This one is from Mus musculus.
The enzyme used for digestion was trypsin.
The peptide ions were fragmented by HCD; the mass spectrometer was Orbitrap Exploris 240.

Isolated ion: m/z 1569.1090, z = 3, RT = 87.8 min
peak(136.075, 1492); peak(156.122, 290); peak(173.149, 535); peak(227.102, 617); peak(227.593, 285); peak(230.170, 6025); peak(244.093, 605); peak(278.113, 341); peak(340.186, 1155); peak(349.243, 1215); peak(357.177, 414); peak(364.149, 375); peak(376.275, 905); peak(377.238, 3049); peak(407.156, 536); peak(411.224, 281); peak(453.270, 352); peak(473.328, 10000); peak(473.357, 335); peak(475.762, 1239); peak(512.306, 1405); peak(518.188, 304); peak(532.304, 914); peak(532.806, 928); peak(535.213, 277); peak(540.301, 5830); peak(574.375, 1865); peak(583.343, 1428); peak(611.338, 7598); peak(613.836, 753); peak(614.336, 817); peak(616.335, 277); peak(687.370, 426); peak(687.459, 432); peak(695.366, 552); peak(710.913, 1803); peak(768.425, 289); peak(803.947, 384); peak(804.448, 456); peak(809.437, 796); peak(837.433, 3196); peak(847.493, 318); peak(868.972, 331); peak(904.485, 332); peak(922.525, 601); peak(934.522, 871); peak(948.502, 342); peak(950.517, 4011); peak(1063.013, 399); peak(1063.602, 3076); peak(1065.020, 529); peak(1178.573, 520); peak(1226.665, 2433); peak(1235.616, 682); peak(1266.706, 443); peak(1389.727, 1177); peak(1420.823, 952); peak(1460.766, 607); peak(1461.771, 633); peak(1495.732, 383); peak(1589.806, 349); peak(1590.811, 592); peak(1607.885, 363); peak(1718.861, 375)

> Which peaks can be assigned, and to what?
- 136.075: imm Y
- 227.102: internal PE
- 230.170: intact tag
- 244.093: internal NE
- 278.113: internal YN
- 340.186: internal PEL
- 349.243: a1
- 357.177: internal NEI
- 364.149: internal YAE
- 376.275: y1
- 377.238: b1
- 407.156: internal YNE
- 411.224: internal APEL
- 453.270: internal PELL
- 473.328: y2
- 512.306: a2
- 535.213: internal EQYN
- 540.301: b2
- 574.375: y3
- 583.343: a3
- 611.338: b3
- 616.335: internal PELLY
- 687.459: y4
- 710.913: y8 2+
- 768.425: y9 2+
- 803.947: y10 2+
- 804.448: y10 2+ isotope
- 809.437: a5
- 837.433: b5
- 847.493: y5
- 922.525: a6
- 934.522: y6
- 950.517: b6
- 1063.602: b7
- 1178.573: y16 2+
- 1226.665: b8
- 1389.727: b9
- 1420.823: y8
- 1460.766: b10
- 1461.771: b10 isotope
- 1589.806: b11
- 1590.811: b11 isotope

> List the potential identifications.
[TMT6plex]-FYAPELLYYAEQYNEILTQC[Carbamidomethyl]C[Carbamidomethyl]AEADK[TMT6plex]ESC[Carbamidomethyl]LTPK[TMT6plex] 99%

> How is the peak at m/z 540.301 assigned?
m/z 540.301 is labelled b2, which refers to the first 2 residues (FY), charge 1+.

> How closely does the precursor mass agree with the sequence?
The mass error is +0.1 ppm, as the calculated m/z is 1569.1088.

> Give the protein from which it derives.
Albumin (Alb, P07724), residues 173 to 205.